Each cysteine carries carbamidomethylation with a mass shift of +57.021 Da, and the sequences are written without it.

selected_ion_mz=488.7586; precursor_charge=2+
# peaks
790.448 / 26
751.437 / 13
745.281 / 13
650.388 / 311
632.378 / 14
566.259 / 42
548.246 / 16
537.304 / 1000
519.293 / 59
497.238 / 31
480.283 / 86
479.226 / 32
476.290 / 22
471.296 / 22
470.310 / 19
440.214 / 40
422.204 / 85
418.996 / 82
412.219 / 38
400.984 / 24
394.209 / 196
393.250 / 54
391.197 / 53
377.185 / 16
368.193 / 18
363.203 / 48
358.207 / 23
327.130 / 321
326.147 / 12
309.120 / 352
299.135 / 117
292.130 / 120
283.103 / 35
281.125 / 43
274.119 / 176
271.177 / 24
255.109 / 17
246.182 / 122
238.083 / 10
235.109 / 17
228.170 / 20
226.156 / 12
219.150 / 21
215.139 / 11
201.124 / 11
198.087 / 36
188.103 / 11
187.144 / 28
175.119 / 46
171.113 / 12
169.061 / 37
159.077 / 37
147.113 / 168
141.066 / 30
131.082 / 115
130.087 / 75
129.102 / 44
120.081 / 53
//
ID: (-17.03)-QGGTLGSFVK
Confidence: 99%
Other contenders: nothing close
Modified residues: cyclisation to pyroglutamate on the N-terminus | Chemical formula: C44H69N11O14 | Precursor mass error: +0.1 ppm | Intensity explained: 84% | Cleavages seen: 8 of 9 | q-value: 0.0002 | Neutral mass: 975.503 Da
Identified fragments:
120.08,imm F
129.10,y1-H2O
130.09,y1-NH3
131.08,internal-GT-CO
141.07,a2
147.11,y1
159.08,internal-GT
169.06,b2
171.11,internal-LG
187.14,internal-TL-CO
198.09,a3
215.14,internal-TL
228.17,y2-H2O
235.11,internal-SF
246.18,y2
274.12,internal-GSF-H2O
292.13,internal-GSF
299.14,a4
309.12,b4-H2O
327.13,b4
391.20,internal-GSFV
393.25,y3
412.22,a5
422.20,b5-H2O
440.21,b5
479.23,b6-H2O
480.28,y4
497.24,b6
519.29,y5-H2O
537.30,y5
566.26,b7-H2O
632.38,y6-H2O
650.39,y6
751.44,y7
790.45,y8-H2O

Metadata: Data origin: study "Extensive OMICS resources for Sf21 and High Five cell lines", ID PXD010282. The study's record names Spodoptera frugiperda and Trichoplusia ni. Conditions of this sample: strain: High Five; material: cells; extract: tryptic peptides, high pH reversed-phase prefractionated; method: MaxQuant Andromeda peak list, HCD FTMS. Enzyme: trypsin. Fragment m/z values are singly charged equivalents where a charge could be assigned, and as recorded otherwise.